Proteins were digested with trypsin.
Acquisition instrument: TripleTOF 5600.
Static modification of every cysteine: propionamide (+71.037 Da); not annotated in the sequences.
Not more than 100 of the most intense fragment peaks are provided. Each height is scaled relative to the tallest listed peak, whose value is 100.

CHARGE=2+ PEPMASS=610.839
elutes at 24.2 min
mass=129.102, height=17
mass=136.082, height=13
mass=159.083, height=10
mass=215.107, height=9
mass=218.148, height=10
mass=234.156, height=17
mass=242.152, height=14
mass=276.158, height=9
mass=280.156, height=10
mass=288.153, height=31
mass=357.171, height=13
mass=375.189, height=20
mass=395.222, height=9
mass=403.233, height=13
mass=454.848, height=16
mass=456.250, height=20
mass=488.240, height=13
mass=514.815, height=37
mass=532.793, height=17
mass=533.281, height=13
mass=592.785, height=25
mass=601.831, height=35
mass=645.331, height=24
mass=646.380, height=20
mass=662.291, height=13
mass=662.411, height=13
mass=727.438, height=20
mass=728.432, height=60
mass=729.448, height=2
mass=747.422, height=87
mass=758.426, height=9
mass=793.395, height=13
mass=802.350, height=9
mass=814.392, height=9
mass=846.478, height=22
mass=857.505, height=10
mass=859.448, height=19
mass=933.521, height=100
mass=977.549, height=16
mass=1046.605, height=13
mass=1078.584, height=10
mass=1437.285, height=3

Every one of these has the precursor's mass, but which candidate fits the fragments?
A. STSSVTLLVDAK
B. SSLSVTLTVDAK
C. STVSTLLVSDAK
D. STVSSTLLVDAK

Answer: B
How many b and y ions match? 1 for A, 8 for B, 5 for C and 5 for D.

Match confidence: near certain
Annotation:
mz,ion
129.102,y1-H2O
218.148,y2
288.153,b3
357.171,b4-H2O
375.189,b4
456.250,b5-H2O
601.831,parent-H2O(2+)
646.380,y6
747.422,y7
846.478,y8
933.521,y9
1046.605,y10